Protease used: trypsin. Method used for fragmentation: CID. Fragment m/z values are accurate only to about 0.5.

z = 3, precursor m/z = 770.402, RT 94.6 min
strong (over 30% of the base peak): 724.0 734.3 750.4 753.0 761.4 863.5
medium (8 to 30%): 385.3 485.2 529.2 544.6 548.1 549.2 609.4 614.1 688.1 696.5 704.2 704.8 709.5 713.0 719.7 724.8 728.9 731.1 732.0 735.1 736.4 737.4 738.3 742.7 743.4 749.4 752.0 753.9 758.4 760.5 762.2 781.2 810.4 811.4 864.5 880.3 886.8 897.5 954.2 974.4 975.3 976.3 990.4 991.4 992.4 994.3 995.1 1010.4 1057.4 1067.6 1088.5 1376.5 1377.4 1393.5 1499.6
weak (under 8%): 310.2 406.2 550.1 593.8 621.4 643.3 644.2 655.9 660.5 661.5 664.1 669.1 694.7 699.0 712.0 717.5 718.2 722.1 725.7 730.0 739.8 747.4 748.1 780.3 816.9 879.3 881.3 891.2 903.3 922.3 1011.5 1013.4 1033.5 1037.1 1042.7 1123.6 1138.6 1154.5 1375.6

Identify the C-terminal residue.
R = arginine.

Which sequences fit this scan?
{"IPLAELLLPYEC(+57.02)SPVEYFR": "99%"}

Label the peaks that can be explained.
485.2 y3; 529.2 y8^2; 593.8 y9^2; 614.1 y4; 724.0 y11^2; 750.4 b7 or b13^2; 780.3 y12^2; 810.4 y6; 863.5 b8; 864.5 b8 13C; 879.3 y7-H2O; 880.3 y7-NH3; 897.5 y7; 994.3 b17^2; 1057.4 y8; 1123.6 b10; 1499.6 b13

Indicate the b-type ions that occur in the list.
b8, b10, b13 and b17.

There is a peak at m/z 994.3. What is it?
You are looking at b17^2 at m/z 994.3, which corresponds to the first 17 residues (IPLAELLLPYECSPVEY), charge 2+.